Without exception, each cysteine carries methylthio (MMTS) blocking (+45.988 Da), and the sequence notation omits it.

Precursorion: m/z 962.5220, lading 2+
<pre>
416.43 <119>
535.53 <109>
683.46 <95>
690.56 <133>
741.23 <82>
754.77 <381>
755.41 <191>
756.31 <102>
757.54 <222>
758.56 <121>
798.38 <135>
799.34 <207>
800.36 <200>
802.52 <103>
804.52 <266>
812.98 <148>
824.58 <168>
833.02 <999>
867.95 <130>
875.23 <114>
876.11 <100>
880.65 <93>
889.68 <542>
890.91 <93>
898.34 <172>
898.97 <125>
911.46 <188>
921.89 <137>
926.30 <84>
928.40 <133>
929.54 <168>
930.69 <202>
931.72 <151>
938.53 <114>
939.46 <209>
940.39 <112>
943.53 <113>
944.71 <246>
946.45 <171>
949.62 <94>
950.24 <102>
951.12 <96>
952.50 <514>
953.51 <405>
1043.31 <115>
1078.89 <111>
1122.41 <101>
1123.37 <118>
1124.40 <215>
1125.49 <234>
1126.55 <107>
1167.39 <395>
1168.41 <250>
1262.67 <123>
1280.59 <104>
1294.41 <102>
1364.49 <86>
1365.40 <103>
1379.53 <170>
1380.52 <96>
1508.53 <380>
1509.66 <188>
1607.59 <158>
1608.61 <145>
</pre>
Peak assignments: {"y7": 757.54, "y10": 1125.49, "y11": 1262.67, "y14^2+": 812.98, "b6": 799.34, "b9": 1167.39, "b10": 1280.59, "b11": 1379.53, "b12": 1508.53, "b12^2+": 754.77, "b13": 1607.59, "b14^2+": 833.02, "b15^2+": 889.68, "y7 13C": 758.56, "y10 13C": 1126.55, "b9 13C": 1168.41, "b11 13C": 1380.52, "b12 13C": 1509.66, "b13 13C": 1608.61}
Call: LWNTFHRPDLVEVGLK
P(correct): 99%
Alternatives: none found
PTMs: none | Monoisotopic mass: 1923.0367 Da | Precursor error: -3.8 ppm | Matched intensity: 43% | Cleavages seen: 10 of 15 | Protein match: NADP-dependent oxidoreductase domain-containing protein (BEMITA_LOCUS12668, A0A9P0F6R5) | Residues: 82-97 | Species: Bemisia tabaci | Order not shown by the fragments: L1-W2, N3-F5, R7-D9

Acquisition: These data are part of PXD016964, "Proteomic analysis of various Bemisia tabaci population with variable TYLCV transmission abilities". Sample source (organism): Bemisia tabaci. Whole-body proteomes of nine laboratory-reared whitefly populations from two cryptic species (MEAM1 and MED) differing in their ability to transmit Tomato yellow leaf curl virus were compared. The aim was to find insect and bacterial symbiont proteins associated with efficient virus transmission, with three biological and three technical replicates per population. enzyme=trypsin. Spectrometer: LTQ Orbitrap Velos. Fragments were measured at unit resolution, so match them within 0.5 m/z.